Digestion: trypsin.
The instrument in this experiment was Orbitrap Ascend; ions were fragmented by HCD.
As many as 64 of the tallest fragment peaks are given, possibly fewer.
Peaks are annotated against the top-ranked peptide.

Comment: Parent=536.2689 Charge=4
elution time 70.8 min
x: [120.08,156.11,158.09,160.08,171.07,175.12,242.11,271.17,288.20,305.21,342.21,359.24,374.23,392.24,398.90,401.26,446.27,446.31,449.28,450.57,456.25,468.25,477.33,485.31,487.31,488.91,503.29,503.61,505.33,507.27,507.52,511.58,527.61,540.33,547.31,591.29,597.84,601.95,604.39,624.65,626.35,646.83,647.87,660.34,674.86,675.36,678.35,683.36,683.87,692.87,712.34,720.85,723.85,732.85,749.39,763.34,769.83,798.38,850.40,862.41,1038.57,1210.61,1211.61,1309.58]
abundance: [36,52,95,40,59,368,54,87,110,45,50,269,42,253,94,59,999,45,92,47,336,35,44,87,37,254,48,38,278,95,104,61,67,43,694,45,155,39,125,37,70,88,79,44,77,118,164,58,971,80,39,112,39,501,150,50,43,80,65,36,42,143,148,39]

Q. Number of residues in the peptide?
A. It has 16 residues.

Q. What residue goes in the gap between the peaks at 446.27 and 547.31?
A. A difference of 101.04 is observed; it matches threonine (T), residue mass 101.05.

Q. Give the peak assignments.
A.
* 175.12 = y1 +R
* 288.20 = y2 +L
* 359.24 = y3 +A
* 446.27 = y4 +S
* 547.31 = y5 +T
* 678.35 = y6 +M
* 850.40 = y8 +GD
* 769.83 = y13^2+
* 392.24 = b1 +[+304.2071]-S
* 505.33 = b2 +L
* 604.39 = b3 +V
* 449.28 = b5^2+ +HR
* 646.83 = b8^2+ +LS[+79.9663]D
* 450.57 = b9^3+ +G
* 732.85 = b10^2+ +D
* 488.91 = b10^3+
* 798.38 = b11^2+ +M
* 158.09 = y1-17
* 271.17 = y2-17
* 342.21 = y3-17
* 660.34 = y6-18
* 720.85 = y13-98^2+
* 487.31 = b2-18
* 540.33 = b7-98^2+
* 597.84 = b8-98^2+
* 626.35 = b9-98^2+
* 683.87 = b10-98^2+
* 723.85 = b10-18^2+
* 749.39 = b11-98^2+
* 477.33 = a2
* 305.21 = intact tag

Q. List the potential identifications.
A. [+304.2071]-SLVHRLS[+79.9663]DGDMTSALR (99%)